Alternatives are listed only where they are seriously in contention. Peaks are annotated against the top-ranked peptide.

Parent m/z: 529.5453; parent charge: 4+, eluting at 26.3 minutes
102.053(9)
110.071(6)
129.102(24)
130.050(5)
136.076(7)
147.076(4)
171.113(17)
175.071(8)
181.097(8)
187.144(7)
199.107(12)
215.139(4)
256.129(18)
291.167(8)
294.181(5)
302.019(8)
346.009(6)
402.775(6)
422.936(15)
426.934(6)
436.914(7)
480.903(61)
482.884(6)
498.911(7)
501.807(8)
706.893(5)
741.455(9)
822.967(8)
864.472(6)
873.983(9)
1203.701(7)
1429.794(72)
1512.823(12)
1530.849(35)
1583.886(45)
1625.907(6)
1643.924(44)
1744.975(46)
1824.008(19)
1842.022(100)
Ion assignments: 291.17 y3 +SGK, 1203.70 y10, 1429.79 y12 +PE, 1530.85 y13 +T, 1643.92 y14 +I, 1744.98 y15 +T, 1842.02 y16 +P, 175.07 b2 +SS, 129.10 y1-H2O, 706.89 y12-NH3^2, 1512.82 y13-H2O, 1625.91 y14-H2O, 864.47 y15-NH3^2, 1824.01 y16-H2O, 256.13 b3-H2O, 147.08 a2, 171.11 internal PT-CO, 181.10 internal PT-H2O, 187.14 internal TI-CO, 199.11 internal PT, 215.14 internal TI, 102.05 immonium E
Hits:
  SSVPTITPEC[+57.0215]RQVLKKSGK (high, 90%)
Theoretical neutral mass: 2114.1518 Da
Explained intensity: 68%
Bonds covered: 8 of 18
From protein: Secretogranin-1 (Chgb, P16014)
Position in protein: 48-66
Measured neutral mass: 2114.152 Da
Stretches of unproven order: P8-E9, C10-K16, S17-K19

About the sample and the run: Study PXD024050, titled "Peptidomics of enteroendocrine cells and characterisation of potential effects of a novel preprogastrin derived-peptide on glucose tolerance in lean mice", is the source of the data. Material from Mus musculus was analysed. Undigested sample; no protease applied. The mass spectrometer used for acquisition was Q Exactive.